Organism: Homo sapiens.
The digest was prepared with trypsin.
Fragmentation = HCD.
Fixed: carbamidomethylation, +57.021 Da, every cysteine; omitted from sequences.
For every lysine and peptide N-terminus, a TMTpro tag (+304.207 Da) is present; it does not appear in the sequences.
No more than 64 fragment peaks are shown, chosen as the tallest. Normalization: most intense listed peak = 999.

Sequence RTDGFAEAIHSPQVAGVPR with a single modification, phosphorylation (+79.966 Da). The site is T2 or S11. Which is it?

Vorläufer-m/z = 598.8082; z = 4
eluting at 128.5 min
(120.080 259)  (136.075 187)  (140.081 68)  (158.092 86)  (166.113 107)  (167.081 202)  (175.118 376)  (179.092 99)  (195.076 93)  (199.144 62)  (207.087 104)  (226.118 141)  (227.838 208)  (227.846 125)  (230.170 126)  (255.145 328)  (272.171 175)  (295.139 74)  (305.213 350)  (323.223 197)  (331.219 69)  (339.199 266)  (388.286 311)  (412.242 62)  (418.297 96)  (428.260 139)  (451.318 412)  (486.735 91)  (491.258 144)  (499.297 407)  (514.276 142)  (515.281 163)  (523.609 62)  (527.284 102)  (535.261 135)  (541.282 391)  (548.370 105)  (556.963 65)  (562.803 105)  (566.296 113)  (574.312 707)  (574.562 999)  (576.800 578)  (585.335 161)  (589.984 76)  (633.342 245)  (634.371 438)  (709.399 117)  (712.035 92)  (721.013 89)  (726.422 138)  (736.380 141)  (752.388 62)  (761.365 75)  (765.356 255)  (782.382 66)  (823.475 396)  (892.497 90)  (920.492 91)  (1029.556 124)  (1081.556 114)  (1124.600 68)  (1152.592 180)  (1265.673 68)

Modified at S11: RTDGFAEAIHS[+79.9663]PQVAGVPR. The assignment to S11 agrees with b3^2 at 339.199, b7^2 at 541.282 and b8^2 at 576.800, while the assignment to T2 does not.

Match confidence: 99%
Peak identities: y1 +R 175.118; y2 +P 272.171; y4 +GV 428.260; y5 +A 499.297; y7 +QV 726.422; y8 +P 823.475; y8^2 412.242; b3^2 +RTD 339.199; b7 1081.556; b7^2 541.282; b8 +A 1152.592; b8^2 576.800; b9 +I 1265.673; b9^2 633.342; y1-NH3 158.092; y2-NH3 255.145; y7-NH3 709.399; y9-H3PO4 892.497; y9-H2O^2 486.735; y10-H3PO4 1029.556; y10-H3PO4^2 515.281; b11-H3PO4^2 736.380; a8 1124.600; prec-H3PO4^4 574.312; internal-PQ 226.118; imm(F) 120.080; intact tag 305.213; prec-H3PO4^4+i 574.562